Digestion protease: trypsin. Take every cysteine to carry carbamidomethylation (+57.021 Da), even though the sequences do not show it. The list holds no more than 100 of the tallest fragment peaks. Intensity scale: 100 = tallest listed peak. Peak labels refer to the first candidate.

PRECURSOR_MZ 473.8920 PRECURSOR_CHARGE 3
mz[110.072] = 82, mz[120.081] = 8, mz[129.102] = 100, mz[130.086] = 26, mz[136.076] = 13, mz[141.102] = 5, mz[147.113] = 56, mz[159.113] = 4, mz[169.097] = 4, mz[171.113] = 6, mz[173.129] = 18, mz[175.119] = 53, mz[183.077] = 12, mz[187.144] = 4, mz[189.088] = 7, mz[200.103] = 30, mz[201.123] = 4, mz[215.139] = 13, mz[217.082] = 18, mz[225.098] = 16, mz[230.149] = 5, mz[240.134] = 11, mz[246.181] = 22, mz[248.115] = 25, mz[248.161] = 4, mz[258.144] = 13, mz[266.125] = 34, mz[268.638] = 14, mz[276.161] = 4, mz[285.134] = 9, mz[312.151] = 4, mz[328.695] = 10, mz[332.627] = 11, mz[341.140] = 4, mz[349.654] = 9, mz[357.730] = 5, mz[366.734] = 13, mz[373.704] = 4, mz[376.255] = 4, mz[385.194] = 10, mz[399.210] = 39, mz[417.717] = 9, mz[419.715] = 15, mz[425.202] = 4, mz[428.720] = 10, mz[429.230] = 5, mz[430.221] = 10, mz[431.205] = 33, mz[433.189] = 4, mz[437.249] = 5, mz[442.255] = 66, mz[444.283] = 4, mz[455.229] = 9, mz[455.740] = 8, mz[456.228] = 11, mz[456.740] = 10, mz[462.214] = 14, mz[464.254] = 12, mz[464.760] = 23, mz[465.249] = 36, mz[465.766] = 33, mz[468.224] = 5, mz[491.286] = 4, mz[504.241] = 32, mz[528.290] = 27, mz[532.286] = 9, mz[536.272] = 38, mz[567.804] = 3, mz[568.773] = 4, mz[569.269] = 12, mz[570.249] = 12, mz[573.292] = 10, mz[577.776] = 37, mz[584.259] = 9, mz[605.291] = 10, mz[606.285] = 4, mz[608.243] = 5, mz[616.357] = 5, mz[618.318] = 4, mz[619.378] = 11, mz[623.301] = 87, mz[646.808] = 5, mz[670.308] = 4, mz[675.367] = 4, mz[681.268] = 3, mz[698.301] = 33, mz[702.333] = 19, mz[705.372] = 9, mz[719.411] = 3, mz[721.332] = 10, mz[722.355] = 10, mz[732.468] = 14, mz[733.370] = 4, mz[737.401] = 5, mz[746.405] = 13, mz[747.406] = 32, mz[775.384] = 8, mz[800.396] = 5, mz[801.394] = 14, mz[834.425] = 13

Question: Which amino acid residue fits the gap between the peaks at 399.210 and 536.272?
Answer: The gap equals 137.062 and corresponds to histidine (H), which has a residue mass of 137.059.

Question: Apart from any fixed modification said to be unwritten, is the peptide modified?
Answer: Negative.

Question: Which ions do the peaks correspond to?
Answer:
m/z 110.07: immonium H
m/z 120.08: immonium F
m/z 175.12: y1+
m/z 248.12: b3-H2O+
m/z 266.13: b3+
m/z 268.64: y4++
m/z 312.15: y5++
m/z 341.14: b7-NH3++
m/z 349.65: b7++
m/z 399.21: y3+
m/z 431.21: y11+++
m/z 504.24: y9++
m/z 536.27: y4+
m/z 568.77: y10-H2O++
m/z 577.78: y10++
m/z 584.26: b6+
m/z 605.29: y5-H2O+
m/z 623.30: y5+
m/z 670.31: a7+
m/z 681.27: b7-NH3+
m/z 698.30: b7+

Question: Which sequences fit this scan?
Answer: GAHFGNNVSHSHR
Chance of being right: 0.99